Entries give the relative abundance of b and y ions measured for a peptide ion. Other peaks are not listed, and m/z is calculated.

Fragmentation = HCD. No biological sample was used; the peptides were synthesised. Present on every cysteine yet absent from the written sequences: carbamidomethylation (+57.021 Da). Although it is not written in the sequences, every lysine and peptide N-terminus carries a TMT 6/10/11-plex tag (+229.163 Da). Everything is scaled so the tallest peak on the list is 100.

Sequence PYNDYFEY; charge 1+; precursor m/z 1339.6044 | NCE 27
490.286 16 b2
604.329 17 b3
719.356 100 b4
882.419 54 b5
1029.488 50 b6
1158.531 82 b7

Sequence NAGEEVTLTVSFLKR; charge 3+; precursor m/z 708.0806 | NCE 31
175.119 64 y1
344.213 43 b1
396.768 9 y4^2
440.284 13 y5^2
472.272 8 b3
489.819 11 y6^2
532.377 6 y2
540.342 23 y7^2
596.884 16 y8^2
601.314 30 b4
645.461 7 y3
647.408 22 y9^2
696.942 40 y10^2
730.357 66 b5
761.464 33 y11^2
792.529 16 y4
825.985 9 y12^2
829.425 54 b6
854.496 59 y13^2
879.561 47 y5
890.014 74 y14^2
930.473 43 b7
974.561 100 b14^2
978.630 25 y6
1043.557 16 b8
1079.677 38 y7
1144.605 11 b9
1192.761 14 y8

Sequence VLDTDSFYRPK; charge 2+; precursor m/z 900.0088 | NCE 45
329.239 56 b1
376.276 31 y1
442.323 13 b2
473.328 100 y2
513.800 3 y6^2
557.350 35 b3
629.430 4 y3
658.397 4 b4
773.424 18 b5
792.493 3 y4
860.456 8 b6
1026.593 25 y6
1242.668 8 y8

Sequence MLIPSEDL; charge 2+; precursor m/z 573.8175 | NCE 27
132.102 9 y1
247.129 24 y2
361.211 2 b1
474.295 20 b2
560.256 28 y5
587.379 100 b3
771.464 8 b5
900.506 17 b6
1015.533 17 b7

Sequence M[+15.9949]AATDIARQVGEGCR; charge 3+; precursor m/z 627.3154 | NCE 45
175.119 86 y1
335.150 5 y2
377.206 9 b1
392.171 75 y3
448.243 11 b2
481.235 5 y8^2
516.754 11 y9^2
519.280 7 b3
521.214 9 y4
573.296 100 y10^2
578.235 75 y5
602.321 2 b9^2
630.809 23 y11^2
677.304 44 y6
681.333 7 y12^2
716.852 14 y13^2
735.354 21 b5
752.370 35 y14^2
805.362 46 y7
848.439 2 b6
1503.733 2 y14

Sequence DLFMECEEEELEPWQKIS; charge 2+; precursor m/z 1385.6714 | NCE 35
345.197 42 b1
458.281 35 b2
576.392 27 y3
605.350 44 b3
704.450 21 y4
736.390 28 b4
865.433 35 b5
890.530 6 y5
987.582 100 y6
1025.463 11 b6
1116.625 17 y7
1154.506 17 b7
1229.709 11 y8
1276.608 26 b16^2
1283.549 16 b8
1333.150 15 b17^2
1358.752 7 y9
1412.591 13 b9
1487.794 5 y10
1541.634 19 b10
1616.837 4 y11
1654.718 10 b11
1745.880 2 y12
1783.760 19 b12
1905.910 2 y13